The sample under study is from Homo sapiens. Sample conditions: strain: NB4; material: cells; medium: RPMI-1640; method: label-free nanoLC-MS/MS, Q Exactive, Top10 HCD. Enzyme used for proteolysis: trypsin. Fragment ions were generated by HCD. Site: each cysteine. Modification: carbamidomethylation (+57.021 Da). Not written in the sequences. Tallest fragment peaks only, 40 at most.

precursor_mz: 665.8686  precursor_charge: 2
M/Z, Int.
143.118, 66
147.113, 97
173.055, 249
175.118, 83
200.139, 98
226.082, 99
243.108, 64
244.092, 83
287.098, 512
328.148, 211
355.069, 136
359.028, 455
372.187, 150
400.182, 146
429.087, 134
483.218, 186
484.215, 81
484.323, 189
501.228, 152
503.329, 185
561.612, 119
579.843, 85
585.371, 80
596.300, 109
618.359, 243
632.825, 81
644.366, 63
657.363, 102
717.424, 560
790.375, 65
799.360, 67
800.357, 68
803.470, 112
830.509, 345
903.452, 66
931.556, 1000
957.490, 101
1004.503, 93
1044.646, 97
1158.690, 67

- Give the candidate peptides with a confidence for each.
  [+43.0058]-ENITIVDISRK
Reliability: 99%
Other contenders: none in contention

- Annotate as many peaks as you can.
  y_1 147.113, b_1 173.055, b_2 287.098, a_3 372.187, b_3 400.182, b_4-H2O 483.218, b_4 501.228, y_4 503.329, y_10++ 579.843, b_5-H2O 596.300, y_5 618.359, y_6 717.424, y_7 830.509, y_8 931.556, y_9 1044.646, y_10 1158.690